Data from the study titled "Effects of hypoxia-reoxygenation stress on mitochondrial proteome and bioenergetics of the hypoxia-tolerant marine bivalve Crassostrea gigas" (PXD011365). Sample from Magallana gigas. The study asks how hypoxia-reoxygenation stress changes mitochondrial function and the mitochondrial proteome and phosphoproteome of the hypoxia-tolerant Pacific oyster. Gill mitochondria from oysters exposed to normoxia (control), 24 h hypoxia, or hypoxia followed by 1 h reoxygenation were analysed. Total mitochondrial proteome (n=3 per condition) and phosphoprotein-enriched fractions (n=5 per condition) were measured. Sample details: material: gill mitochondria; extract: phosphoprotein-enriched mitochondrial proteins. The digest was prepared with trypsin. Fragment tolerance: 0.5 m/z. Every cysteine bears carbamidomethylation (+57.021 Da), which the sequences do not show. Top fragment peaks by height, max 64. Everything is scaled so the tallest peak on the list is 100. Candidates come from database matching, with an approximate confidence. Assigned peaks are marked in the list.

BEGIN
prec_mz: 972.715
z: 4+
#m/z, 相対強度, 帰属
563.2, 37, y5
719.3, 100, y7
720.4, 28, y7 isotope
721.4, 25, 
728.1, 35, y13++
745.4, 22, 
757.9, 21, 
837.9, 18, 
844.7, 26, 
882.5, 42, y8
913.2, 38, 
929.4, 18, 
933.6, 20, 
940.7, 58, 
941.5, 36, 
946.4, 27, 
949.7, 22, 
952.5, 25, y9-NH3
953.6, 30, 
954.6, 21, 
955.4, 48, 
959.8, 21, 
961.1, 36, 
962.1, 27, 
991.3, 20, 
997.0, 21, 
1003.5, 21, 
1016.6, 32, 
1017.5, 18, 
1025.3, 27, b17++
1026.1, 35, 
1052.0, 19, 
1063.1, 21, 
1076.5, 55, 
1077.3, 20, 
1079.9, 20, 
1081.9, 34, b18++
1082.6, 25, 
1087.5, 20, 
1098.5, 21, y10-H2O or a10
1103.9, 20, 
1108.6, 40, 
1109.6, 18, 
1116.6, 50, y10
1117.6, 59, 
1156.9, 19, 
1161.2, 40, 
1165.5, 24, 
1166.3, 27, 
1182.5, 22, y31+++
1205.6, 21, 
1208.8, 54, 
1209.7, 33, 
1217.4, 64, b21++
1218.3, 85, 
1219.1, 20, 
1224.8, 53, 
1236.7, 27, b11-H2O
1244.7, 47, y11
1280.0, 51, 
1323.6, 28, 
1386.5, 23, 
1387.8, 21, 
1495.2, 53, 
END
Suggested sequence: QQSPIDIQTDKVCYDQELASNPLQFSYGVCQGAK
Conf.: 90%
Formula: C167H259N45O58S2; Bond coverage: 9 of 33; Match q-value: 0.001; Residues the ladder does not order: Q1-S3, P4-E17, A19-N21, P22-L23, F25-S26, G28-V29, C30-K34